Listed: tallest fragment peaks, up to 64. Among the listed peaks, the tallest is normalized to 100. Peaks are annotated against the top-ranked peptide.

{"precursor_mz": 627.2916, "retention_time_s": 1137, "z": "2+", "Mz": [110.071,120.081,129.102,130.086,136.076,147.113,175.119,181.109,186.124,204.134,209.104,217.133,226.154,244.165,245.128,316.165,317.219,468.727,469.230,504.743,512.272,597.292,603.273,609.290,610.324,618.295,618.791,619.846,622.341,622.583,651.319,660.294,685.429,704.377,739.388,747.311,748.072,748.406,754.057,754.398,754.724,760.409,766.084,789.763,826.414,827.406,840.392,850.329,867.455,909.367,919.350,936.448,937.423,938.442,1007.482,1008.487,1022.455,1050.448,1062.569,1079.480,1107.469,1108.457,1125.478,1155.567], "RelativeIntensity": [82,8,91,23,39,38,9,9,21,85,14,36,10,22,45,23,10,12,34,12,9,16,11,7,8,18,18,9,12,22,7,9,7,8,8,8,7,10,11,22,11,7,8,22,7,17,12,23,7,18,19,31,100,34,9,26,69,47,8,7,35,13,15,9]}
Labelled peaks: 147.113 is y1 +K, 204.134 is y2 +G, 317.219 is y3 +I, 651.319 is y7, 603.273 is b4, 660.294 is b5 +G, 747.311 is b6 +S, 850.329 is b7 +C, 1050.448 is b9 +SI, 1107.469 is b10 +G, 129.102 is y1-H2O, 130.086 is y1-NH3, 186.124 is y2-H2O, 245.128 is y5-H2O++, 1079.480 is y10-H2O, 919.350 is b8-H2O, 1022.455 is a9, 618.295 is parent-H2O++, 618.791 is parent-H2O++ M+1
Rank 1: RMWEGSCSIGK
Conf.: 0.99
Other contenders: none close
Elemental formula: C52H84N16O16S2; Error: -0.5 ppm; Share of listed intensity explained: 42%; Bond coverage: 7 of 10; Protein match: oligopeptidase A (Amuc_2167, B2UPU6); Location: 240-250; Species: Akkermansia muciniphila; Residues the ladder does not order: R1-E4

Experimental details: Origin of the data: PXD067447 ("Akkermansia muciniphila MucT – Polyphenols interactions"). Species: Akkermansia muciniphila ATCC BAA-835. Experimental condition: strain: MucT (ATCC BAA-835); material: cells; medium: basal medium; treatment: vehicle control; time: 21 h. Proteins were subjected to digestion with trypsin. The instrument was Orbitrap Exploris 480, and the fragmentation method was HCD.